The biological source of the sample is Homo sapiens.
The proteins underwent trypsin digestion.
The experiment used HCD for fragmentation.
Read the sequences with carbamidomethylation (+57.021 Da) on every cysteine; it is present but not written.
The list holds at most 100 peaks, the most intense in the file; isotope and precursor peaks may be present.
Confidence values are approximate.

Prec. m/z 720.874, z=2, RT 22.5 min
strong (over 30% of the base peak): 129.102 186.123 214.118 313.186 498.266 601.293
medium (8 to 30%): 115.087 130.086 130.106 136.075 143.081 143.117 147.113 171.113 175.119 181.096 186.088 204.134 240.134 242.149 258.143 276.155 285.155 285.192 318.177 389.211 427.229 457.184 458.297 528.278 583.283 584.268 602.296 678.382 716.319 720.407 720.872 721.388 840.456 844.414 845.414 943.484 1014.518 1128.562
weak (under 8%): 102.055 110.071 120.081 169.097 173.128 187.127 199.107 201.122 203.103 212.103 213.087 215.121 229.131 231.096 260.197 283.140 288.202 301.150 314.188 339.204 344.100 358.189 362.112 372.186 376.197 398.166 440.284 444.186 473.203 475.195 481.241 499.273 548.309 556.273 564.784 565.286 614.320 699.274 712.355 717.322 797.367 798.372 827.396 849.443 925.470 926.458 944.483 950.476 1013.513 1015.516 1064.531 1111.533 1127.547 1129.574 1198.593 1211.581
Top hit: [+43.0058]-GIVNAVKDPDANGK
Conf.: 0.99
PTMs: carbamylation on the N-terminus
Elemental formula: C60H101N19O22
Cleavages seen: 11 of 13
Protein: NADH dehydrogenase [ubiquinone] 1 alpha subcomplex subunit 9, mitochondrial (NDUFA9, Q16795)
Protein positions: 248-261
Species: Homo sapiens
Matched peaks:
y1-H2O	129.102
y1-NH3	130.086
y1-H2O 13C	130.106
int(AV-CO)	143.117
y1	147.113
int(AV)	171.113
int(NA)	186.088
a2	186.123
a2 13C	187.127
y2	204.134
int(DP)	213.087
b2	214.118
b2 13C	215.121
int(VNA)	285.155
a3	285.192
y3-NH3	301.150
b3	313.186
b3 13C	314.188
y3	318.177
y4-NH3	372.186
y4	389.211
int(PDAN)	398.166
b4	427.229
b5-NH3	481.241
b5	498.266
b5 13C	499.273
y11-NH3++	556.273
y11++	564.784
y11++ 13C	565.286
y6-H2O	583.283
y6-NH3	584.268
y6	601.293
y6 13C	602.296
y12++	614.320
p-NH3++	712.355
y7	716.319
y7 13C	717.322
p++	720.872
y8-NH3	827.396
b8	840.456
y8	844.414
y8 13C	845.414
y9-H2O	925.470
y9-NH3	926.458
y9	943.484
y9 13C	944.483
y10	1014.518
y10 13C	1015.516
y11-NH3	1111.533
y11	1128.562
y11 13C	1129.574